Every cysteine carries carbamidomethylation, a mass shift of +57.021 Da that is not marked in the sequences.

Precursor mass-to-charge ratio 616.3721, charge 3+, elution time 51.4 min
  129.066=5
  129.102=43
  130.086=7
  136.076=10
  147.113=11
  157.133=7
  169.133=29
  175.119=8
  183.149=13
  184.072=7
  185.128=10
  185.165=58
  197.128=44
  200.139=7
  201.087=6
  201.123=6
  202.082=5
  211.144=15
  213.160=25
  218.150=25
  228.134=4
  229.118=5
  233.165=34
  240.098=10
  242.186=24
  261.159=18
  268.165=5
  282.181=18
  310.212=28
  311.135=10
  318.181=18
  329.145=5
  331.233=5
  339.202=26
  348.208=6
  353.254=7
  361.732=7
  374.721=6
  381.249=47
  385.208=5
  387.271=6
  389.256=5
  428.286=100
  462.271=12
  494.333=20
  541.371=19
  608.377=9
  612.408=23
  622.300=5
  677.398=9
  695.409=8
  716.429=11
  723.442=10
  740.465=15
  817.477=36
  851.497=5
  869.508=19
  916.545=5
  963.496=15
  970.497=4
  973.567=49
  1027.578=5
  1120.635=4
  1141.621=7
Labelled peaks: y4 at 428.29, a2 at 185.17, PVIA internal at 381.25, y1-H2O at 129.10, b3 at 310.21, b2 at 213.16, y2 at 218.15, y6 at 612.41, PVIAI internal at 494.33, y5 at 541.37, y8 at 869.51, ALP internal at 282.18, y7 at 740.47, y1 at 147.11, AEQ-H2O internal at 311.14, y7-NH3 at 723.44, PVIAIN internal at 608.38, y1-NH3 at 130.09, y11 at 1141.62, y2-H2O at 200.14, y2-NH3 at 201.12, y10 at 1027.58, AEQ internal at 329.15, y3 at 331.23, y8-H2O at 851.50
Interpretation: IVPVIAINSAEQALPLAK, probability 99%
Molecular formula: C85H147N21O24
Precursor error: +0.9 ppm
Matched intensity: 51%
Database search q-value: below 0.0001
Protein: 2-dehydro-3-deoxy-phosphogluconate aldolase (VSAL_II0664, B6ERT4)
Protein positions: 13-30
Neutral mass: 1846.094 Da
Further peaks fit a co-eluting peptide: LFGVTTLDVIR/2 at m/z 617.36, with y1 at 175.12, b2 at 261.16, b3 at 318.18, y3 at 387.27, y6 at 716.43, y7 at 817.48, y8 at 916.55, y9 at 973.57, y10 at 1120.64

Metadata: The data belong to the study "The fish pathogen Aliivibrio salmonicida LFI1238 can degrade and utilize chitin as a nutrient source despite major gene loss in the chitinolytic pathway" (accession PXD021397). Sample: Aliivibrio salmonicida LFI1238. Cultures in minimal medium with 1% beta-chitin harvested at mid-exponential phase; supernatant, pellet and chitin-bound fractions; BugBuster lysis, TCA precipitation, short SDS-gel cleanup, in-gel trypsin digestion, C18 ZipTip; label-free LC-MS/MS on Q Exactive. The sample: strain: LFI1238; medium: minimal medium with 1% beta-chitin as sole carbon source; time: mid-exponential phase. Cleavage enzyme: trypsin. The measurements used Q Exactive as the mass spectrometer and HCD for fragmentation.